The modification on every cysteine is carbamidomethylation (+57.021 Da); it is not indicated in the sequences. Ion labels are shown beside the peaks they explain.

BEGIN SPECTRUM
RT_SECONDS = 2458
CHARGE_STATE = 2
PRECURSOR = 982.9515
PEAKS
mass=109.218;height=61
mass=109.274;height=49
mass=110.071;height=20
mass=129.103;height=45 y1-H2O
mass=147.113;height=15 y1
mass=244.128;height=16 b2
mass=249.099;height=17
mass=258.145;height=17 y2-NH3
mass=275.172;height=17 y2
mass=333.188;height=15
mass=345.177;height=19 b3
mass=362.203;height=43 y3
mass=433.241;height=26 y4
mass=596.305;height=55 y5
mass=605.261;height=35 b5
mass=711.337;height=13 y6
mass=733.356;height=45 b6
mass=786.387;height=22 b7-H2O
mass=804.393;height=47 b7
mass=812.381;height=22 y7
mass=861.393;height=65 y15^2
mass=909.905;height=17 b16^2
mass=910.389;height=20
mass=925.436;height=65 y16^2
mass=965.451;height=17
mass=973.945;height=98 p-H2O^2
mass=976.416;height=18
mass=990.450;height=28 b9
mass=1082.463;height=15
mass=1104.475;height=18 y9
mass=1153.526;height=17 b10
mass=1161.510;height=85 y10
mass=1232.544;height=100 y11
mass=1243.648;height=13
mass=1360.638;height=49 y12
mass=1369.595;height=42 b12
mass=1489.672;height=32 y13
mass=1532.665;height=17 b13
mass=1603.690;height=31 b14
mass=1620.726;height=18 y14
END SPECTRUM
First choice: DKTMEKAGEYTDYASQK, probability 99%
Formula: C83H129N21O32S
Calculated monoisotopic mass: 1963.8833 Da
Mass error: +2.6 ppm
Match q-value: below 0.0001
Neutral mass: 1963.888 Da
Order not shown by the fragments: none

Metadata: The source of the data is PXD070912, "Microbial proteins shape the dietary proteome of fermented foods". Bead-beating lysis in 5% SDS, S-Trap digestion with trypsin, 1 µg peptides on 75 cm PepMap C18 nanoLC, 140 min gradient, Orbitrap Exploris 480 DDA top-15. Experimental condition: material: tempeh; extract: SDS lysate, S-Trap tryptic peptides. Digestion enzyme: trypsin. MS2 spectra: HCD, acquired on Orbitrap Exploris 480.